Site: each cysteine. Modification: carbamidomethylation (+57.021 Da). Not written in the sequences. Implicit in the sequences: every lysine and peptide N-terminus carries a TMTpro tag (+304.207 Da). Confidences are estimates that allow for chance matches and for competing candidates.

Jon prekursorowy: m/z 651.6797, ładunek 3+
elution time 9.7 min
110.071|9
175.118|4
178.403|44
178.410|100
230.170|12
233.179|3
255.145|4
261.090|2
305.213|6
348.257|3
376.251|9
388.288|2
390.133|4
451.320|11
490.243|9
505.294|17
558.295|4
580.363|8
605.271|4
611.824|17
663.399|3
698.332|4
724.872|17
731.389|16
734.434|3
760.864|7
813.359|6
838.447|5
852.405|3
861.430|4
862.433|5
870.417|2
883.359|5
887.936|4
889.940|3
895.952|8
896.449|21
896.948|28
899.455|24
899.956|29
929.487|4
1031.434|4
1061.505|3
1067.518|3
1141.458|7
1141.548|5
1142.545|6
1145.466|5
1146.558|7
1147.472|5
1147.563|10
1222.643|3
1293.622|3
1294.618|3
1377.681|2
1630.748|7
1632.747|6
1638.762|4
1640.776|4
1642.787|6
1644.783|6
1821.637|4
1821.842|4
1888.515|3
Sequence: AEPEPMREEEK (prob. 0.99)
Modifications: only the fixed ones
Theoretical neutral mass: 1952.0170 Da
Intensity explained: 20%
Backbone bonds with an ion: 6 of 10
Source protein: SURP and G-patch domain-containing protein 2 (SUGP2, Q8IX01)
Location: 547-557
Measured neutral mass: 1952.017 Da
Residues whose order the peaks leave open: P3-E4, P5-R7
What each peak is:
305.213	tag ion
348.257	a1
376.251	b1
451.320	y1
505.294	b2
558.295	b7^2+
580.363	y2
611.824	y7^2+
724.872	y9^2+
731.389	b4
838.447	y4
1222.643	y7

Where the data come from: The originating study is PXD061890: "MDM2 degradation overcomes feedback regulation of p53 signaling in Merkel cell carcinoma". The sample originates from Homo sapiens. Enzyme used for proteolysis: trypsin. The spectra come from Orbitrap Fusion Lumos, and fragmentation was by HCD.